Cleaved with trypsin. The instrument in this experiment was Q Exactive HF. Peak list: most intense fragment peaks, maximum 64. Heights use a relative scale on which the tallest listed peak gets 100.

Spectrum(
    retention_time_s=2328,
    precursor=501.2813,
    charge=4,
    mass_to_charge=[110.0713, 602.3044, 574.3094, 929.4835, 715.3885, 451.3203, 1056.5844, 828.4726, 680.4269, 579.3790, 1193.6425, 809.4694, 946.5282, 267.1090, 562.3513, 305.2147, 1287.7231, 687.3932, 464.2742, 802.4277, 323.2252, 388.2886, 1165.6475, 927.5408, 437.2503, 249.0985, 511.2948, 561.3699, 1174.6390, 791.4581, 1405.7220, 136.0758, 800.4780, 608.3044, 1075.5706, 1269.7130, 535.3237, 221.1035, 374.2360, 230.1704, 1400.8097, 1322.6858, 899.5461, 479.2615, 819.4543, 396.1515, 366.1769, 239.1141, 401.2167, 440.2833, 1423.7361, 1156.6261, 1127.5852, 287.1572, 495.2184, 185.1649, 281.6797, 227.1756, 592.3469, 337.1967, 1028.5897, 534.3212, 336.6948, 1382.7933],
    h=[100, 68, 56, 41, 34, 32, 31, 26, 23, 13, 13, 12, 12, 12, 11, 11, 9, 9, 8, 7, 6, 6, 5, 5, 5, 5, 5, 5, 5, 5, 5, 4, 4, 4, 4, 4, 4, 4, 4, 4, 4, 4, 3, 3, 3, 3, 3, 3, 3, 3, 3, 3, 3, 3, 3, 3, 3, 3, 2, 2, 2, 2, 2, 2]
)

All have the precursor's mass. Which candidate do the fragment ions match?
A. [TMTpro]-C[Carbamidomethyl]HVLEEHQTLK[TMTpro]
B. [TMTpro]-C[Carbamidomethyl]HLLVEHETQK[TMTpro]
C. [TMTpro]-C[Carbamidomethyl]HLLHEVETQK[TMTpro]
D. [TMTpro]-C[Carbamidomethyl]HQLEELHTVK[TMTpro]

[TMTpro]-C[Carbamidomethyl]HLLVEHETQK[TMTpro], labeled B.

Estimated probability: 99%
Peaks accounted for:
110.0713: immonium H
227.1756: int LL
239.1141: int EH-CO
249.0985: int EH-H2O
267.1090: int EH
281.6797: y2-NH3++
305.2147: cleaved tag
366.1769: int VEH
396.1515: int EHE
437.2503: a1
451.3203: y1
464.2742: b5++
479.2615: int LVEH
495.2184: int VEHE
561.3699: y2-H2O
562.3513: y2-NH3
574.3094: a2
579.3790: y2
602.3044: b2
680.4269: y3
687.3932: a3
715.3885: b3
791.4581: y4-H2O
800.4780: a4
809.4694: y4
828.4726: b4
899.5461: a5
927.5408: b5
946.5282: y5
1028.5897: a6
1056.5844: b6
1075.5706: y6
1156.6261: y7-H2O
1165.6475: a7
1174.6390: y7
1193.6425: b7
1269.7130: y8-H2O
1287.7231: y8
1322.6858: b8
1382.7933: y9-H2O
1400.8097: y9
1405.7220: b9-H2O
1423.7361: b9